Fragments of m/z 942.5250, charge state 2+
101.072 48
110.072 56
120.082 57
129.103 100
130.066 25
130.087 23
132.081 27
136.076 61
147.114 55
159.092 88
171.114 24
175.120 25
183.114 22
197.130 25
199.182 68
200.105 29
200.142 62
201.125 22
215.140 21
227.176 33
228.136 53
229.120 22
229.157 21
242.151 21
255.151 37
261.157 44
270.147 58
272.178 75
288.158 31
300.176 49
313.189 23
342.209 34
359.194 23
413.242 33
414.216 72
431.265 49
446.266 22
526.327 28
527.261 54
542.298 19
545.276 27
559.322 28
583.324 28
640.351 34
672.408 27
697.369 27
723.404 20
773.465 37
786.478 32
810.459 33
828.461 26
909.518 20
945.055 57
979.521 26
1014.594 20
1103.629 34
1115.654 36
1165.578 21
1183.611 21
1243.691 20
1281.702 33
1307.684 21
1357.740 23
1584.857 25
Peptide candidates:
* WLNLNQTQLTLQGLNK (very high)
PTMs: none; Chemical formula: C84H138N24O25; Precursor mass error: +4.7 ppm; Bonds covered: 12 of 15; Organism: Candida albicans; Residues whose order the peaks leave open: W1-L2, Q8-L9, G13-L14
What each peak is:
147.114,y1 +K
261.157,y2 +N
431.265,y4 +GL
559.322,y5 +Q
672.408,y6 +L
773.465,y7 +T
1014.594,y9 +QL
1115.654,y10 +T
1243.691,y11 +Q
1357.740,y12 +N
1584.857,y14 +NL
300.176,b2 +WL
414.216,b3 +N
129.103,y1-H2O
130.087,y1-NH3
542.298,y5-NH3
272.178,a2
101.072,imm. Q
159.092,imm. W

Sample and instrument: The material is from Candida albicans. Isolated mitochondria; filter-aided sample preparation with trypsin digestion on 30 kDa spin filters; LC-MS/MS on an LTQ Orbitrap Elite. The sample: material: isolated mitochondria; extract: FASP trypsin digest. Digestion enzyme: trypsin. Tandem mass spectra were obtained on LTQ Orbitrap Elite by means of HCD fragmentation.